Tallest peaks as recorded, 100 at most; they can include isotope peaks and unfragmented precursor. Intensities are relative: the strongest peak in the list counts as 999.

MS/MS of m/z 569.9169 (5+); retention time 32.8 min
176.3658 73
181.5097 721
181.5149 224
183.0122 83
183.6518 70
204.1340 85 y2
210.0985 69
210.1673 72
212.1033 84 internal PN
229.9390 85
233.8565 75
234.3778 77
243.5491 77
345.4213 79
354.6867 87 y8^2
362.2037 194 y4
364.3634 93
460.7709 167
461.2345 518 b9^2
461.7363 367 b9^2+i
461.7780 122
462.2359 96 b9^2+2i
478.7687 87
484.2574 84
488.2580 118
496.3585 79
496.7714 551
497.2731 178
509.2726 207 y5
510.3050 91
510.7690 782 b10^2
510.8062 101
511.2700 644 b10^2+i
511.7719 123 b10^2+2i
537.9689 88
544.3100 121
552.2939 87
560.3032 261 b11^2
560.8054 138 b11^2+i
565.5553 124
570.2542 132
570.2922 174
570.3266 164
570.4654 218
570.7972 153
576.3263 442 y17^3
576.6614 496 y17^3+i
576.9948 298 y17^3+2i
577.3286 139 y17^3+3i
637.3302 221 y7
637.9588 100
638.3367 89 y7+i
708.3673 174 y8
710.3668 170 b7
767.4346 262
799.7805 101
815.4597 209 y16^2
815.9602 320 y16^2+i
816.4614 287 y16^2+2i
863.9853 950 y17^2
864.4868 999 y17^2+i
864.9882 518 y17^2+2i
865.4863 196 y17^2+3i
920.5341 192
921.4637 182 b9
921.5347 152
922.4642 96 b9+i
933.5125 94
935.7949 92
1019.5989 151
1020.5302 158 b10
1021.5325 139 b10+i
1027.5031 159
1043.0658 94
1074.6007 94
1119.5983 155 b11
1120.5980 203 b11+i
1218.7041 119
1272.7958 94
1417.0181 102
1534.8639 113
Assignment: M[+15.9949]ALAAHVPNVVPPPYRPLVVAGAFGTGK
Estimated probability: 0.90
Modifications: oxidation on M1
Formula: C132H209N35O33S
Calculated monoisotopic mass: 2844.5473 Da
Mass error: +0.3 ppm
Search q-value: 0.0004
Protein match: adenylate kinase (CHLRE_12g519950v5, A0A2K3D425)
Residues: 999-1026
Organism: Chlamydomonas reinhardtii
Residues whose order the peaks leave open: M1-V7, P8-N9, P13-V20, G22-A23, G25-T26, G27-K28

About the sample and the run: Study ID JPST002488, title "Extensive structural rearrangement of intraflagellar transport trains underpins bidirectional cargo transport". In terms of species, the sample is from Chlamydomonas reinhardtii. Sample conditions: strain: CC-4422 (dhc1b-3, mt+); genotype: dhc1b-3 temperature-sensitive dynein-2 heavy chain mutant; material: cilia; treatment: 34 °C for 10 hours, in situ DSSO cross-linking; medium: Tris-acetate-phosphate (TAP); extract: DSSO cross-linked peptides, size exclusion chromatography fraction; fraction: SEC A4. Digestion was done with trypsin. The mass spectrometer used for acquisition was Orbitrap Eclipse.